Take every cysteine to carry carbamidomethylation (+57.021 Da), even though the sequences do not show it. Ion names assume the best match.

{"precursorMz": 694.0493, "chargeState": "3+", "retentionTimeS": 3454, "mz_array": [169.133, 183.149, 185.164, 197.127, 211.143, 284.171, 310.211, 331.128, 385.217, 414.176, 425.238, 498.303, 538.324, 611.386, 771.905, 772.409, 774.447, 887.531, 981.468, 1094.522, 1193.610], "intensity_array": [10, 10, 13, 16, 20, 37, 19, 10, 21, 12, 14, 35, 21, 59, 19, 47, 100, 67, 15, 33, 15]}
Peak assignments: 774.447 y6, 887.531 y7, 611.386 y5, 284.171 y2, 498.303 y4, 1094.522 b10, 385.217 y3, 538.324 b5, 211.143 b2, 771.905 y13²⁺, 310.211 b3, 197.127 internal PV, 1193.610 b11, 425.238 internal PVID, 169.133 internal PV-CO, 183.149 a2
Interpretation: LPVIDPETDNVLYILTHK
Assignment confidence: high, 99%
Mods: none
Theoretical neutral mass: 2079.1252 Da
Error: +0.4 ppm
Share of listed intensity explained: 84%
Cleavages seen: 10 of 17
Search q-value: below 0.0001
Organism: Nezara viridula
Observed mass: 2079.126 Da

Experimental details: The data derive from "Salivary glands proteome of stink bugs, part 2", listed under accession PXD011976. The sample derives from Nezara viridula. Experimental condition: material: salivary glands; sex and stage: mature female; extract: soluble protein extract, trypsin digest. Protein cleavage by trypsin. Instrument: Q Exactive Plus.